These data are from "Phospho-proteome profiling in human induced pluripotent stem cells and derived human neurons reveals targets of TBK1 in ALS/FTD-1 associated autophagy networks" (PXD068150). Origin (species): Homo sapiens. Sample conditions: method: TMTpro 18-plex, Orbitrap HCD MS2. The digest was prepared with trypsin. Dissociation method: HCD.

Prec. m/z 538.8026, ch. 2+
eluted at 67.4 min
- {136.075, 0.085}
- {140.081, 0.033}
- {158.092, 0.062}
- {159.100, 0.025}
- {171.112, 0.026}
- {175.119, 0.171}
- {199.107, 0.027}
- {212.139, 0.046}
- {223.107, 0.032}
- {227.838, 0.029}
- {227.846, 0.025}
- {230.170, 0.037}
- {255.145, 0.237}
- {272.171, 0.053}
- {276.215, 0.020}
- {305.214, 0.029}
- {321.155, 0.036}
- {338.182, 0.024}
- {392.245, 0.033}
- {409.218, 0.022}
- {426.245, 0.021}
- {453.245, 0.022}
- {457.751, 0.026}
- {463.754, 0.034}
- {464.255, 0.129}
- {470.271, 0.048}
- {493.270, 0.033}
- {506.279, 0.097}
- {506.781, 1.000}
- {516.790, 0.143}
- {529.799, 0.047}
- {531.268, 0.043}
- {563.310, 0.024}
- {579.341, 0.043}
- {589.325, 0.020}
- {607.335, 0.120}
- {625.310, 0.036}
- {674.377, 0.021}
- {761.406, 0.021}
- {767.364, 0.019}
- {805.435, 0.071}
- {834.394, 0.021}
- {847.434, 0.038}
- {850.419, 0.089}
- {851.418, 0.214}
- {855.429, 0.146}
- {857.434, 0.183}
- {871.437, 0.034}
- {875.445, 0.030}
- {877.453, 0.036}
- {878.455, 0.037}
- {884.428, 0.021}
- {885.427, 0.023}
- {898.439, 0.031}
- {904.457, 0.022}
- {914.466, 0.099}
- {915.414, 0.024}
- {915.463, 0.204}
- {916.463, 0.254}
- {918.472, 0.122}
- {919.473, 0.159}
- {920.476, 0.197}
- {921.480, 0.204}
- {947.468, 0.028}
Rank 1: (+304.21)-SNTPTPR
Certainty: 98%
Modifications: a TMTpro tag on the N-terminus; Share of listed intensity explained: 18%; Residues the ladder does not order: N2-T3, P4-T5
Identified fragments:
- {136.075, 0.085} unassigned
- {140.081, 0.033} unassigned
- {158.092, 0.062} y1-NH3
- {159.100, 0.025} unassigned
- {171.112, 0.026} unassigned
- {175.119, 0.171} y1
- {199.107, 0.027} unassigned
- {212.139, 0.046} unassigned
- {223.107, 0.032} unassigned
- {227.838, 0.029} unassigned
- {227.846, 0.025} unassigned
- {230.170, 0.037} unassigned
- {255.145, 0.237} y2-NH3
- {272.171, 0.053} y2
- {276.215, 0.020} unassigned
- {305.214, 0.029} intact tag
- {321.155, 0.036} unassigned
- {338.182, 0.024} unassigned
- {392.245, 0.033} b1
- {409.218, 0.022} unassigned
- {426.245, 0.021} unassigned
- {453.245, 0.022} y4-NH3
- {457.751, 0.026} unassigned
- {463.754, 0.034} unassigned
- {464.255, 0.129} unassigned
- {470.271, 0.048} y4
- {493.270, 0.033} unassigned
- {506.279, 0.097} unassigned
- {506.781, 1.000} unassigned
- {516.790, 0.143} unassigned
- {529.799, 0.047} prec-H2O 2+
- {531.268, 0.043} unassigned
- {563.310, 0.024} unassigned
- {579.341, 0.043} a3
- {589.325, 0.020} b3-H2O
- {607.335, 0.120} b3
- {625.310, 0.036} unassigned
- {674.377, 0.021} unassigned
- {761.406, 0.021} unassigned
- {767.364, 0.019} unassigned
- {805.435, 0.071} b5
- {834.394, 0.021} unassigned
- {847.434, 0.038} unassigned
- {850.419, 0.089} unassigned
- {851.418, 0.214} unassigned
- {855.429, 0.146} unassigned
- {857.434, 0.183} unassigned
- {871.437, 0.034} unassigned
- {875.445, 0.030} unassigned
- {877.453, 0.036} unassigned
- {878.455, 0.037} unassigned
- {884.428, 0.021} unassigned
- {885.427, 0.023} unassigned
- {898.439, 0.031} unassigned
- {904.457, 0.022} unassigned
- {914.466, 0.099} unassigned
- {915.414, 0.024} unassigned
- {915.463, 0.204} unassigned
- {916.463, 0.254} unassigned
- {918.472, 0.122} unassigned
- {919.473, 0.159} unassigned
- {920.476, 0.197} unassigned
- {921.480, 0.204} unassigned
- {947.468, 0.028} unassigned